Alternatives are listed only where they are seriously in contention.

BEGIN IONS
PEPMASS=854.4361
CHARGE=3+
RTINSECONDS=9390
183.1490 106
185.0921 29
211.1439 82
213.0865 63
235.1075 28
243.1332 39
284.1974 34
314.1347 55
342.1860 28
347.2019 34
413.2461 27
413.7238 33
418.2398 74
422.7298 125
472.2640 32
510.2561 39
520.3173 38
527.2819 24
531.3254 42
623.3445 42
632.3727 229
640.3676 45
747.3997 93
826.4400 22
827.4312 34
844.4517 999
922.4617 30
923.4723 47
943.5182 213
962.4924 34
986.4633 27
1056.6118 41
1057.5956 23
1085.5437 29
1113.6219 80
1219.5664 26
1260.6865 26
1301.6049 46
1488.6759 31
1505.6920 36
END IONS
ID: GLLENLGC(+57.02)EVTDFGIVPDTLAATR
Match confidence: 99%
Molecular formula: C111H181N29O38S; Intensity explained: 84%; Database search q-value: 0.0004; Protein: Molybdopterin molybdenumtransferase (moeA, Q1LLY3); Protein positions: 214-237
Annotated peaks: 347.2019 y3, 418.2398 y4, 531.3254 y5, 632.3727 y6, 747.3997 y7, 844.4517 y8, 422.7298 y8^2, 943.5182 y9, 472.2640 y9^2, 1056.6118 y10, 1113.6219 y11, 1260.6865 y12, 284.1974 b3, 527.2819 b5, 640.3676 b6, 986.4633 b9, 1301.6049 b12, 1505.6920 b14, 826.4400 y8-H2O, 827.4312 y8-NH3, 413.7238 y8-H2O^2, 510.2561 b5-NH3, 623.3445 b6-NH3, 1488.6759 b14-NH3, 185.0921 internal PD-CO, 213.0865 internal PD, 243.1332 internal LE, 314.1347 internal PDT

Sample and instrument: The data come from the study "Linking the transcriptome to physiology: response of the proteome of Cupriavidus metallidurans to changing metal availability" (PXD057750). Organism of origin: Cupriavidus metallidurans CH34. The sample: medium: Tris-buffered mineral salt medium with sodium gluconate. The digesting enzyme was trypsin. The peptide ions were fragmented by HCD; the mass spectrometer was Orbitrap Exploris 480.